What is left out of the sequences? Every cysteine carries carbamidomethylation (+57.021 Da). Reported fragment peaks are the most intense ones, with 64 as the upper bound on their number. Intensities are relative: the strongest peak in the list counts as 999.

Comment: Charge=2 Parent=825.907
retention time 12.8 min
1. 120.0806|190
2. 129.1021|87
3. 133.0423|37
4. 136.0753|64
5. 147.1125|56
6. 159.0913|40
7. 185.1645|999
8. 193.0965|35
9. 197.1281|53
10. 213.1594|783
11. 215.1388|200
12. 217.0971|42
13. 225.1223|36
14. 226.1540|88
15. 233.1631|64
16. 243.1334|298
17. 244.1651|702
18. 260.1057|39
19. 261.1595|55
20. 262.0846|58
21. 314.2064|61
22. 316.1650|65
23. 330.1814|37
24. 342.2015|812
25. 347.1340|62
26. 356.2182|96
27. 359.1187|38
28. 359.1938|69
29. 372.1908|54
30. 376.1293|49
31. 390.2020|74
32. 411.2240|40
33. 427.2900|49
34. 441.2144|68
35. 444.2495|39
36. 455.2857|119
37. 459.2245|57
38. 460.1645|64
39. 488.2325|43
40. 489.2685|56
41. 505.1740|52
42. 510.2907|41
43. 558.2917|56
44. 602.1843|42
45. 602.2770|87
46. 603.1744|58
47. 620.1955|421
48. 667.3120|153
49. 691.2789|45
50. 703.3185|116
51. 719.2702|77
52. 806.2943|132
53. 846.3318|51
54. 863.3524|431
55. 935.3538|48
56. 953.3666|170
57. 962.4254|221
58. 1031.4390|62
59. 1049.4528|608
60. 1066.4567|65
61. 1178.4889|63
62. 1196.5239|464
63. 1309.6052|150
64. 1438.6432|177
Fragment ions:
147.1125 → y_1 +K
244.1651 → y_2 +P
359.1938 → y_3 +D
488.2325 → y_4 +E
602.2770 → y_5 +N
703.3185 → y_6 +T
863.3524 → y_7 +C
962.4254 → y_8 +V
1049.4528 → y_9 +S
1196.5239 → y_10 +F
1309.6052 → y_11 +L
1438.6432 → y_12 +E
213.1594 → b_2 +VI
342.2015 → b_3 +E
455.2857 → b_4 +L
129.1021 → y_1-H2O
226.1540 → y_2-H2O
846.3318 → y_7-NH3
1031.4390 → y_9-H2O
185.1645 → a_2
314.2064 → a_3
427.2900 → a_4
215.1388 → IE-CO internal
225.1223 → IE-H2O internal
233.1631 → LF-CO internal
243.1334 → IE internal
260.1057 → VC internal
261.1595 → LF internal
262.0846 → CT internal
356.2182 → IEL internal
359.1187 → NED internal
372.1908 → ELF-H2O internal
376.1293 → CTN internal
390.2020 → ELF internal
460.1645 → TNED internal
120.0806 → F immonium
133.0423 → C(cam) immonium
Likeliest peptide: VIELFSVCTNEDPK
Posterior probability: 0.99
Chemical formula: C72H115N17O25S; Share of listed intensity explained: 78%; Cleavages seen: 12 of 13; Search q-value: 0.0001; Stretches of unproven order: V1-I2

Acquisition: Enzyme used for proteolysis: trypsin. The instrument used was Orbitrap Fusion Lumos.